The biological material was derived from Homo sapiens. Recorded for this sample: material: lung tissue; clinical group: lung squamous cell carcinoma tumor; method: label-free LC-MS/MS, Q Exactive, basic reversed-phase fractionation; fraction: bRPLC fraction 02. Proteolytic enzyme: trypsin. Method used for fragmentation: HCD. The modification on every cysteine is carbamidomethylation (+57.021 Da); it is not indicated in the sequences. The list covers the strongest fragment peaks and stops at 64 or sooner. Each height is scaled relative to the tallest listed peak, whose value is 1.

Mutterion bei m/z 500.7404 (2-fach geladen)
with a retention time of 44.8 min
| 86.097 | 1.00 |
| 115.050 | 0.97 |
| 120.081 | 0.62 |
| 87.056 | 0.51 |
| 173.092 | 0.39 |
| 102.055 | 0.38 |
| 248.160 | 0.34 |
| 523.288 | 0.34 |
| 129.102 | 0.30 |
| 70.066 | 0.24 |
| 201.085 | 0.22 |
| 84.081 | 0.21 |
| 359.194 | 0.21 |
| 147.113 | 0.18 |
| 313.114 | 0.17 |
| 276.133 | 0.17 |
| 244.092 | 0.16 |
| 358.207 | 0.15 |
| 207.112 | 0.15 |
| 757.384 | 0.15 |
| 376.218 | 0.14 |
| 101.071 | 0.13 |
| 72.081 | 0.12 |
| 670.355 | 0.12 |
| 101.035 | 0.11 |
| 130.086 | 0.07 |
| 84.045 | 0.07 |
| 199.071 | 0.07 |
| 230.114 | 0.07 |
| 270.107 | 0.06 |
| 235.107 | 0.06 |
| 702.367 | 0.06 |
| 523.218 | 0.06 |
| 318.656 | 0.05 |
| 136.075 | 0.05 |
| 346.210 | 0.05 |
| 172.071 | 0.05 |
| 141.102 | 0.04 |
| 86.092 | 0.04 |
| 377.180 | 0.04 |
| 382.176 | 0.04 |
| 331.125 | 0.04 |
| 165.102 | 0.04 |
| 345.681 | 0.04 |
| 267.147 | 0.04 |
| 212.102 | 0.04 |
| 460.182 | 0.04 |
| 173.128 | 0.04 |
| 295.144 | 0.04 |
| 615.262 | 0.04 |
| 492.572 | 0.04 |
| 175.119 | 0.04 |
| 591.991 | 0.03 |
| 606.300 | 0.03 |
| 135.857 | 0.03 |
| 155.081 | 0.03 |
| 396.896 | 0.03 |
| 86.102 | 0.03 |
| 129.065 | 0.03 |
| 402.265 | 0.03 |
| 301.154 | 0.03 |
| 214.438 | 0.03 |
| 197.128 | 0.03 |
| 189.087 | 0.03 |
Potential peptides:
#1 (carb)-AESFFQTK, very strong, 99%
Modifications: carbamylation on the N-terminus
Formula: C45H65N11O15
Mass error: +0.1 ppm
Explained intensity: 65%
Organism: Homo sapiens
Neutral mass: 999.466 Da
What each peak is:
Imm-E-H2O 84.045
Imm-K-NH3 84.081
a1 87.056
Imm-Q 101.071
Imm-E 102.055
b1 115.050
Imm-F 120.081
y1-H2O 129.102
y1-NH3 130.086
y1 147.113
internal SF-CO 207.112
internal QT-H2O 212.102
internal QT 230.114
internal SF 235.107
b2 244.092
y2 248.160
internal FF-CO 267.147
internal FQ 276.133
internal FF 295.144
b3-H2O 313.114
b3 331.125
y3-H2O 358.207
y3-NH3 359.194
y3 376.218
internal FQT 377.180
internal SFF 382.176
b4-H2O 460.182
y4 523.288
y5 670.355
y6 757.384